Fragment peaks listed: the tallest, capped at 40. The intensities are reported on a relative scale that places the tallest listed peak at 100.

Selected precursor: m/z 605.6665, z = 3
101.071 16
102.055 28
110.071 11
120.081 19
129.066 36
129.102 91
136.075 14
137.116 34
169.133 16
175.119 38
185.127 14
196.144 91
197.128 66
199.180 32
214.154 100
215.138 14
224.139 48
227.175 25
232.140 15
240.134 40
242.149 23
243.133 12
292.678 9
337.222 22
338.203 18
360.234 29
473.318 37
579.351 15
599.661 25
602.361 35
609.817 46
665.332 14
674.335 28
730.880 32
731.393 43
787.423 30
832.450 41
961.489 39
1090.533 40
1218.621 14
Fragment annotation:
175.12: y1
360.23: y2
473.32: y3
602.36: y4
832.45: y6
961.49: y7
1090.53: y8
1218.62: y9
609.82: y9^2+
674.34: y10^2+
730.88: y11^2+
787.42: y12^2+
242.15: b2
292.68: y4-H2O^2+
665.33: y10-H2O^2+
224.14: b2-H2O
337.22: b3-H2O
338.20: b3-NH3
579.35: b5-H2O
101.07: a1
214.15: a2
599.66: precursor-H2O^3+
199.18: int. II-CO
215.14: int. LE-CO
227.18: int. II
243.13: int. LE
102.06: imm E
Best hit: QIILEKEETEELK[+57.0215]R
Estimated probability: 75%
Runners-up: other, probability 25%
Neutral mass: 1813.978 Da

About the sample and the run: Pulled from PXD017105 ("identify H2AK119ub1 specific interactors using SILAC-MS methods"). Species of origin: Homo sapiens. The study seeks nuclear proteins that bind specifically to nucleosomes carrying H2A lysine 119 monoubiquitination. Immobilised unmodified H2A or H2AK119ub1 mononucleosomes were incubated with SILAC light or heavy 293T nuclear extracts, and the pull-downs were combined and analysed in forward and label-swapped reverse experiments, each in duplicate. Sample details: strain: HEK293T; material: nuclear extract pull-down; extract: mononucleosome pull-down, in-gel digest; bait: H2AK119ub1 mononucleosome and unmodified H2A mononucleosome mixed. Digestion enzyme: trypsin. Spectra were recorded on Q Exactive using HCD fragmentation.